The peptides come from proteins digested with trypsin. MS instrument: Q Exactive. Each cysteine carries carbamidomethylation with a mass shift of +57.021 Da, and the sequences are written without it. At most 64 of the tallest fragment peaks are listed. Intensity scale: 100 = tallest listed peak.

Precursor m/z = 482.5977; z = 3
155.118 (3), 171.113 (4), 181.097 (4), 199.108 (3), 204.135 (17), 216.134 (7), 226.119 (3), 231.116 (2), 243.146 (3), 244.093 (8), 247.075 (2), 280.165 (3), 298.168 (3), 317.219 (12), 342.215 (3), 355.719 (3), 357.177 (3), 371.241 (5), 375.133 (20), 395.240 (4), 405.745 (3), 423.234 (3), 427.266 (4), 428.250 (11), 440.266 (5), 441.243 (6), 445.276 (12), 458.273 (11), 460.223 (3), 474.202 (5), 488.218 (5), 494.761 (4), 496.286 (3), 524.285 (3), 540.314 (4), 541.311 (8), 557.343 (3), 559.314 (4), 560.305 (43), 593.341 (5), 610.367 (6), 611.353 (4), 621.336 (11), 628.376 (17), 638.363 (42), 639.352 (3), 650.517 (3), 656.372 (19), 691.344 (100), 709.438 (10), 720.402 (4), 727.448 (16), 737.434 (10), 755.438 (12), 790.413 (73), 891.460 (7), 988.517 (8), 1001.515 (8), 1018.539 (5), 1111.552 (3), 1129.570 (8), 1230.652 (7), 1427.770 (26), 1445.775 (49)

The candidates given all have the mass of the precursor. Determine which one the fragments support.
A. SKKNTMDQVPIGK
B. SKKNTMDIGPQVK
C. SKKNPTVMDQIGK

Choose C, SKKNPTVMDQIGK.

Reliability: 0.99
Assignments:
204.135	y2
317.219	y3
445.276	y4
560.305	y5
691.344	y6
790.413	y7
891.460	y8
988.517	y9
494.761	y9 2+
1230.652	y11
216.134	b2
458.273	b4
656.372	b6
755.438	b7
1001.515	b9
1129.570	b10
427.266	y4-H2O
428.250	y4-NH3
199.108	b2-NH3
440.266	b4-H2O
441.243	b4-NH3
638.363	b6-H2O
639.352	b6-NH3
737.434	b7-H2O
1111.552	b10-H2O
628.376	a6
727.448	a7
1445.775	parent
171.113	internal IG
231.116	internal VM
243.146	internal KN
244.093	internal DQ
247.075	internal MD
357.177	internal DQI
371.241	internal KKN
375.133	internal MDQ
474.202	internal VMDQ
488.218	internal MDQI